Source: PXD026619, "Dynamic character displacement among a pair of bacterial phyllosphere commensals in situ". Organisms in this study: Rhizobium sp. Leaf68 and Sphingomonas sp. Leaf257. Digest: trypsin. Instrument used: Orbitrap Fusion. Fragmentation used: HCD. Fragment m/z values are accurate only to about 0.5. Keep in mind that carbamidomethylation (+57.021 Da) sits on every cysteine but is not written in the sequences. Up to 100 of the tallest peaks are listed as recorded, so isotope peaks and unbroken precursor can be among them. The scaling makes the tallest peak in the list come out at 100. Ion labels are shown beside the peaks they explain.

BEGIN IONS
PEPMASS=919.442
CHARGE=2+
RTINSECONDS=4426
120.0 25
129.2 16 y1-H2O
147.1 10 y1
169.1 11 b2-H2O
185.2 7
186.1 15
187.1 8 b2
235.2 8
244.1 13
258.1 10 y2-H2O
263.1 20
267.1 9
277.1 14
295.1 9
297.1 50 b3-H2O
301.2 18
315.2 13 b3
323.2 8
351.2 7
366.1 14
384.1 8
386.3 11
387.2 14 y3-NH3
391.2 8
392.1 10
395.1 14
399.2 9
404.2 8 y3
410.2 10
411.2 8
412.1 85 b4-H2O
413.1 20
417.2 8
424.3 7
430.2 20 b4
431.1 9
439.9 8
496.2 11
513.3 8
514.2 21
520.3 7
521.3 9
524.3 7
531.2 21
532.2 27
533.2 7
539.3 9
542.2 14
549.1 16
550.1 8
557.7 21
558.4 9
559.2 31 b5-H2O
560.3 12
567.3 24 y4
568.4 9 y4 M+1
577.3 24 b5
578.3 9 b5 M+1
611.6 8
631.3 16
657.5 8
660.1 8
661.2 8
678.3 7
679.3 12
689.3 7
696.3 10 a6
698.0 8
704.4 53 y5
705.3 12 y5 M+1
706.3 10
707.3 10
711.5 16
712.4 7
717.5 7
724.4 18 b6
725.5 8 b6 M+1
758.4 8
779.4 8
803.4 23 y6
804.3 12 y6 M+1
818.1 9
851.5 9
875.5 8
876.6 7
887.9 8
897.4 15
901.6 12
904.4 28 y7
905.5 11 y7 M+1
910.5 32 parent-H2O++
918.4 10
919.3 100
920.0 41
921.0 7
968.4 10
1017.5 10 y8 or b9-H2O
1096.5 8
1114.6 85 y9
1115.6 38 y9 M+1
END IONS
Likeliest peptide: EGQDFFPLTVHYQEK (99%)
Elemental formula: C85H120N20O26 | Monoisotopic mass: 1836.8683 Da | Intensity explained: 43% | Residues the ladder does not order: E1-G2, P7-L8, Q13-E14